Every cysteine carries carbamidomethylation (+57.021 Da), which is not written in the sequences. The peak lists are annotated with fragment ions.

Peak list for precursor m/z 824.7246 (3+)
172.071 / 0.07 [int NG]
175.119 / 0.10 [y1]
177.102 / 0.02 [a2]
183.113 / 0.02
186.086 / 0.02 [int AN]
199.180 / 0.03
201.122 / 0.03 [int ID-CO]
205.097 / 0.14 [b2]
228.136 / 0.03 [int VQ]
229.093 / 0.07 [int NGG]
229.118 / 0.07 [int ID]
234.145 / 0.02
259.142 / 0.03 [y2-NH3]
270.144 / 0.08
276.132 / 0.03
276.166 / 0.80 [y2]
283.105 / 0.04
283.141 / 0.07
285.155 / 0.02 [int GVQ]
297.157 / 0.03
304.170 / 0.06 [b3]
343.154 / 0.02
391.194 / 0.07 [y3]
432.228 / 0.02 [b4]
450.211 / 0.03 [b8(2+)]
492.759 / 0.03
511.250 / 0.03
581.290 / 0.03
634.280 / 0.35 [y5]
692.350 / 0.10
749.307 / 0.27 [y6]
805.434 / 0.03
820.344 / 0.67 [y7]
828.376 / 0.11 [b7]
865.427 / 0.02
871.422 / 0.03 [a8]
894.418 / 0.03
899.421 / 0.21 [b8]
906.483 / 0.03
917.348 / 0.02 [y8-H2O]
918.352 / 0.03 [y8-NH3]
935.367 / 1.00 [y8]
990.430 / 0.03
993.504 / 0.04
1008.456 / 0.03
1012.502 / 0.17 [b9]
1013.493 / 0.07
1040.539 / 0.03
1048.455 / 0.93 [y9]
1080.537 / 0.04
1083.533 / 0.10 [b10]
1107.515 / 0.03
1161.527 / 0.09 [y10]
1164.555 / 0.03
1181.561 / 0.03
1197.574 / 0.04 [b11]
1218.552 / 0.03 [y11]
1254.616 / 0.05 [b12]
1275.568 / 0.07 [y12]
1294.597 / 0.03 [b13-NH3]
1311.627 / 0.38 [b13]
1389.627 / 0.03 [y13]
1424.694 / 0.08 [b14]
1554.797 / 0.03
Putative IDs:
1. FGVQCVHAIANGGIIDADNEDTR (confidence 99%)
Formula: C103H162N32O37S
Precursor error: +0.8 ppm
Intensity explained: 86%
Cleavages seen: 18 of 22
Observed mass: 2471.152 Da
Order taken from the database: F1-G2, C5-H7, N19-E20

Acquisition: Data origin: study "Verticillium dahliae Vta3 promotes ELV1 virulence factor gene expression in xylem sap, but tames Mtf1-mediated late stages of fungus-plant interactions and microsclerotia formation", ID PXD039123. In terms of species, the sample is from Verticillium dahliae JR2. The study examines how the transcription factor Vta3 of the tomato wilt fungus Verticillium dahliae controls virulence genes and the regulator Mtf1. For proteomics, GFP-Trap pull-downs from the wild type, a free-GFP strain and a Vta3-GFP strain tested whether Mtf1 co-purifies with Vta3. Digestion was done with trypsin. The peptides were measured on Q Exactive HF. Processing: isotope clusters collapsed and converted to charge 1; other peaks left as measured.